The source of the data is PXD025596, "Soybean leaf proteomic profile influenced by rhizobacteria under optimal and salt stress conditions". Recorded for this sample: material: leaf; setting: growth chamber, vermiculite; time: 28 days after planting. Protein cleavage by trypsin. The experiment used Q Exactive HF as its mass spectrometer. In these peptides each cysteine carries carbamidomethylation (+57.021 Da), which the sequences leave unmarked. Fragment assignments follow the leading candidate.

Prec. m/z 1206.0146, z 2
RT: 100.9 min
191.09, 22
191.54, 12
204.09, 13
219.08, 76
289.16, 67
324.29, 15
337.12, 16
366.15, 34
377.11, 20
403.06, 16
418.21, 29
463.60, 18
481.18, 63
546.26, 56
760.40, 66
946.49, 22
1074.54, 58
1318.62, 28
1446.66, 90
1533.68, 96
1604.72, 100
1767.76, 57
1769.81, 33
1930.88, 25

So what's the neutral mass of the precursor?
2410.015 Da, which is the difference m/z − 1.00728 multiplied by 2.

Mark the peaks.
289.16 = y2; 418.21 = y3; 546.26 = y4; 760.40 = y6; 946.49 = y7; 1074.54 = y8; 1318.62 = y10; 1446.66 = y12; 1533.68 = y13; 1604.72 = y14; 1930.88 = y16; 219.08 = b2; 366.15 = b3; 481.18 = b4; 191.09 = a2

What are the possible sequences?
M(ox)AFDYYASGAEDQWTLQENR
Confidence: confident

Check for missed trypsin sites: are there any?
No missed sites.

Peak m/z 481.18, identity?
m/z 481.18 represents b4, namely the first 4 residues (MAFD), charge 1+.